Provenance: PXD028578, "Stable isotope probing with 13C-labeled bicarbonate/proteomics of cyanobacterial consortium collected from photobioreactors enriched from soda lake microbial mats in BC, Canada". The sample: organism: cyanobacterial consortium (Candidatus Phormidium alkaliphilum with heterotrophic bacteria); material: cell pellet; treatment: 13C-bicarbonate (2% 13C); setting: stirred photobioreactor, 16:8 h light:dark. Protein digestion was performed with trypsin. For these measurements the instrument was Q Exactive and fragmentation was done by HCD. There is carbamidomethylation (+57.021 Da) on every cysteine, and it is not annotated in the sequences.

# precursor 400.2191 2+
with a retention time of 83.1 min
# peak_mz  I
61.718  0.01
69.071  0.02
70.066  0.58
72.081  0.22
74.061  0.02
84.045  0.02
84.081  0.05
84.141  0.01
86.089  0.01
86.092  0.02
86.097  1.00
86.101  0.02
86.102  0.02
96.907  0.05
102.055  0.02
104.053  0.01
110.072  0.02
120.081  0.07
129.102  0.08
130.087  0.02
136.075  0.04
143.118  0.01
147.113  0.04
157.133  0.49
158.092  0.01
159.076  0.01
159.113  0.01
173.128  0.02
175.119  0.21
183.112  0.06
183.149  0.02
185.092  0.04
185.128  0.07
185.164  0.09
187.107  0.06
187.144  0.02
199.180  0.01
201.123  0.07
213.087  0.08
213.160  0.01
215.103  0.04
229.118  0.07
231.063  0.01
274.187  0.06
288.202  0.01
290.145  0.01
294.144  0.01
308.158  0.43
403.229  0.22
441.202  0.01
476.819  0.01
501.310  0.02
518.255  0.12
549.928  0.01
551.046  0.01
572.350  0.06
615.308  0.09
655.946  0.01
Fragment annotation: y1 +R at 175.119, y2 +D at 290.145, y3 +L at 403.229, y4 +D at 518.255, y5 +P at 615.308, y5^2 at 308.158, b2 +AL at 185.128, y1-NH3 at 158.092, a2 at 157.133, internal-PD-CO at 185.092, internal-DL-CO at 201.123, internal-PD at 213.087, internal-DL at 229.118, Imm-P at 70.066, Imm-L/I at 86.097
Top hit: ALPDLDR
Confidence in the match: confident
PTMs: none; Calculated mass: 798.4236 Da; Precursor mass error: +0.1 ppm; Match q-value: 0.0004